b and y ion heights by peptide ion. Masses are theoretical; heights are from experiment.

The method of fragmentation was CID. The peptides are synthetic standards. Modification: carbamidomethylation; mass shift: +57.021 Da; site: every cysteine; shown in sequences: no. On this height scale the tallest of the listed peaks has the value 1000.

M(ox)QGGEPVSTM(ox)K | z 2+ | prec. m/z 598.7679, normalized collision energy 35
- 276.101|233 b2
- 291.152|3 y5²⁺
- 294.148|51 y2
- 333.123|89 b3
- 339.678|30 y6²⁺
- 390.144|35 b4
- 395.196|102 y3
- 404.199|14 y7²⁺
- 432.710|21 y8²⁺
- 461.221|9 y9²⁺
- 482.228|399 y4
- 519.187|373 b5
- 525.250|30 y10²⁺
- 581.296|1000 y5
- 616.240|21 b6
- 678.349|930 y6
- 715.308|231 b7
- 802.340|53 b8
- 807.392|68 y7
- 864.413|211 y8
- 903.388|48 b9
- 921.435|782 y9
- 1049.493|40 y10
- 1050.423|42 b10

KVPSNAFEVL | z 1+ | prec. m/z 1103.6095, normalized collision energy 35
- 325.223|4 b3
- 360.213|1 y3
- 412.255|8 b4
- 507.281|5 y4
- 526.298|19 b5
- 578.318|4 y5
- 597.336|40 b6
- 692.361|14 y6
- 744.404|109 b7
- 779.393|6 y7
- 873.446|335 b8
- 876.446|962 y8
- 972.515|1000 b9
- 975.515|134 y9

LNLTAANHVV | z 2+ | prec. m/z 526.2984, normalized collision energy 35
- 217.155|73 y2
- 228.134|388 b2
- 270.150|43 y5²⁺
- 341.218|211 b3
- 354.214|73 y3
- 356.193|34 y7²⁺
- 412.735|145 y8²⁺
- 418.225|120 b8²⁺
- 442.266|169 b4
- 467.759|1000 b9²⁺
- 468.257|661 y4
- 469.756|155 y9²⁺
- 513.303|247 b5
- 539.294|334 y5
- 584.340|67 b6
- 610.331|524 y6
- 698.383|19 b7
- 711.378|747 y7
- 824.462|583 y8
- 835.442|139 b8
- 934.510|149 b9
- 938.505|36 y9